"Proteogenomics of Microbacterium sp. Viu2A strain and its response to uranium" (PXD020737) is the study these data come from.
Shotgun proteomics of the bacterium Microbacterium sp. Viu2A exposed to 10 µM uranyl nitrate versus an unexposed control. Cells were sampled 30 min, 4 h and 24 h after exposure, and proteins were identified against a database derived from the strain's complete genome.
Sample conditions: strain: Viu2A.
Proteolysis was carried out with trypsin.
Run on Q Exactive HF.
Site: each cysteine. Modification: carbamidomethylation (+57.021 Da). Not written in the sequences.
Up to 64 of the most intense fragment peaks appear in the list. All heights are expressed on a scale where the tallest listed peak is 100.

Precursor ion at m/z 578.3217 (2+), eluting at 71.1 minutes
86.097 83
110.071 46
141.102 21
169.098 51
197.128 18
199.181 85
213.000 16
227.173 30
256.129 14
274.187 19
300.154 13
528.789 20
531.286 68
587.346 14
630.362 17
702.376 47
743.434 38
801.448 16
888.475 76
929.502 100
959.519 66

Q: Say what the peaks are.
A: 587.346: y5+, 702.376: y6+ +D, 801.448: y7+ +V, 888.475: y8+ +S, 959.519: y9+ +A, 528.789: y10++ +P, 197.128: b2+ +VP, 256.129: internal PAS, 300.154: internal LDA, 86.097: imm. L/I

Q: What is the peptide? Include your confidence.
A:
- VPASVDLDALR (0.99)

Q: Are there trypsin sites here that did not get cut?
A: Zero.

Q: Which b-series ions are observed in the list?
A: b2.